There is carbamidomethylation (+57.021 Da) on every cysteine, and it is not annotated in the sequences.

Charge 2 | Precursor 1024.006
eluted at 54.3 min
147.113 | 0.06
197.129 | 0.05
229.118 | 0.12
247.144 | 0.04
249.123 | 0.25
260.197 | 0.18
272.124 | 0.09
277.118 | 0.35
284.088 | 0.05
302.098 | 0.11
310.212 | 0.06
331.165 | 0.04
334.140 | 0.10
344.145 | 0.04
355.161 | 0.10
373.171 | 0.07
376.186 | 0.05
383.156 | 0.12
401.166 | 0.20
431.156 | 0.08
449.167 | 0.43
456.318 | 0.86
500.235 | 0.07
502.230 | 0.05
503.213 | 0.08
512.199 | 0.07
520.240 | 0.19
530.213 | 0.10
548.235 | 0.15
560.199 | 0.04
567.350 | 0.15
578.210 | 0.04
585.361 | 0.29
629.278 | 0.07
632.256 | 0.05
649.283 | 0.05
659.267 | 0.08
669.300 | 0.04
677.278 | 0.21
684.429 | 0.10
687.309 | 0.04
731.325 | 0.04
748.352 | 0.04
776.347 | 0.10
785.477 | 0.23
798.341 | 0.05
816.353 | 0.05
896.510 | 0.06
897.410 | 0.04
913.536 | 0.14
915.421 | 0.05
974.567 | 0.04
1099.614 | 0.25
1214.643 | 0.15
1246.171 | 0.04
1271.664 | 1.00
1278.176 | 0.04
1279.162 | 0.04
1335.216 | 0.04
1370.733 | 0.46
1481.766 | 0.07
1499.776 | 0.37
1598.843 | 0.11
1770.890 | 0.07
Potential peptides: {"FEGDVEVGDWQTVEPVLK": 0.99}
Mods: none
Elemental formula: C93H139N21O31
Share of listed intensity explained: 83%
Cleavages seen: 15 of 17
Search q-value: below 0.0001
Protein's organism: Cupriavidus necator
Measured neutral mass: 2045.997 Da
Order taken from the database: F1-E2, P15-V16
Fragment matches:
m/z 147.113: y1+
m/z 260.197: y2+
m/z 456.318: y4+
m/z 585.361: y5+
m/z 684.429: y6+
m/z 785.477: y7+
m/z 913.536: y8+
m/z 1099.614: y9+
m/z 1214.643: y10+
m/z 1271.664: y11+
m/z 1370.733: y12+
m/z 1499.776: y13+
m/z 1598.843: y14+
m/z 1770.890: y16+
m/z 277.118: b2+
m/z 334.140: b3+
m/z 449.167: b4+
m/z 548.235: b5+
m/z 677.278: b6+
m/z 776.347: b7+
m/z 567.350: y5-H2O+
m/z 896.510: y8-NH3+
m/z 1481.766: y13-H2O+
m/z 431.156: b4-H2O+
m/z 659.267: b6-H2O+
m/z 249.123: a2+
m/z 520.240: a5+
m/z 649.283: a6+
m/z 748.352: a7+
m/z 197.129: internal-PV
m/z 229.118: internal-VE
m/z 272.124: internal-GDV
m/z 284.088: internal-EGD-H2O
m/z 302.098: internal-EGD
m/z 310.212: internal-PVL
m/z 344.145: internal-DVE
m/z 401.166: internal-EGDV

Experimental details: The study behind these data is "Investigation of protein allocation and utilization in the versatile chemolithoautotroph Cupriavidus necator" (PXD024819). Origin (species): Cupriavidus necator H16. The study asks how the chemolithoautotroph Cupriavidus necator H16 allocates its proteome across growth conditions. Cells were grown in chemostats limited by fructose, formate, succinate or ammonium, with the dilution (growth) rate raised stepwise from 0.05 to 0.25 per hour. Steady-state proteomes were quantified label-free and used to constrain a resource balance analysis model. Experimental condition: strain: H16 (DSM 428); genome: GCA_000009285.2; material: whole cells; setting: chemostat steady state; medium: minimal medium, ammonium limitation (fructose carbon source); dilution rate: 0.20 per hour. The proteins had been digested by trypsin. Instrument used: Q Exactive HF. Fragmentation used: HCD.